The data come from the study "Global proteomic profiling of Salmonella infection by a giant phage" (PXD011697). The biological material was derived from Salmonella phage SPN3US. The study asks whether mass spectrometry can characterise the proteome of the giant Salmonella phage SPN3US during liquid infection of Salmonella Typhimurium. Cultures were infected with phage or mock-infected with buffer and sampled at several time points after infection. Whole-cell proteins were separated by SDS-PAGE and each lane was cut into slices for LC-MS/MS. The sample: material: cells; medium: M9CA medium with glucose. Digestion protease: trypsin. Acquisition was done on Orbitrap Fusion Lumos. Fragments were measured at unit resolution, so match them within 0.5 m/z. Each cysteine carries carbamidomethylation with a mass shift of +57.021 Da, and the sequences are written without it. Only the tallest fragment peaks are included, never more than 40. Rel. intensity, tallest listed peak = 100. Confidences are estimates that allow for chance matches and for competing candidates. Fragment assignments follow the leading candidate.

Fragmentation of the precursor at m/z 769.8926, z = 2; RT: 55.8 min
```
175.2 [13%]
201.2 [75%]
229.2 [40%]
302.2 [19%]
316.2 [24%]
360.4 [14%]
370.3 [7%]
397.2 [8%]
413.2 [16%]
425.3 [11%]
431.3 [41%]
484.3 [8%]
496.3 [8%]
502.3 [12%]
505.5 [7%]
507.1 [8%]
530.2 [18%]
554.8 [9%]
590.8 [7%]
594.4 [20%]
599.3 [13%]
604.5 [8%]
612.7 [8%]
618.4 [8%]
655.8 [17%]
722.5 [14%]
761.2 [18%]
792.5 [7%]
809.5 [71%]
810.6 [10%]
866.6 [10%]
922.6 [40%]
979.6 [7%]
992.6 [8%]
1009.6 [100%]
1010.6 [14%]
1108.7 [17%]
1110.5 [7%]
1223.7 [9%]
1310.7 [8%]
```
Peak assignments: y1 +R at 175.2; y3 +GK at 360.4; y4 +A at 431.3; y5 +Y at 594.4; y6 +Q at 722.5; y7 +S at 809.5; y8 +L at 922.6; y9 +S at 1009.6; y9^2+ at 505.5; y10 +V at 1108.7; y10^2+ at 554.8; y11 +D at 1223.7; y11^2+ at 612.7; y12 +S at 1310.7; y12^2+ at 655.8; b2 +DL at 229.2; b3 +S at 316.2; b5 +DV at 530.2; y7-NH3 at 792.5; y9-NH3 at 992.6; y9-H2O^2+ at 496.3; b4-H2O at 413.2; b6-H2O at 599.3; a2 at 201.2; a5 at 502.3; p-H2O^2+ at 761.2; y7 M+1 at 810.6; y9 M+1 at 1010.6
Call: DLSDVSLSQYAGKR (0.99)
Mods: none | Molecular formula: C65H107N19O24 | Monoisotopic mass: 1537.7736 Da | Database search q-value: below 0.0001 | Order taken from the database: D1-L2, G12-K13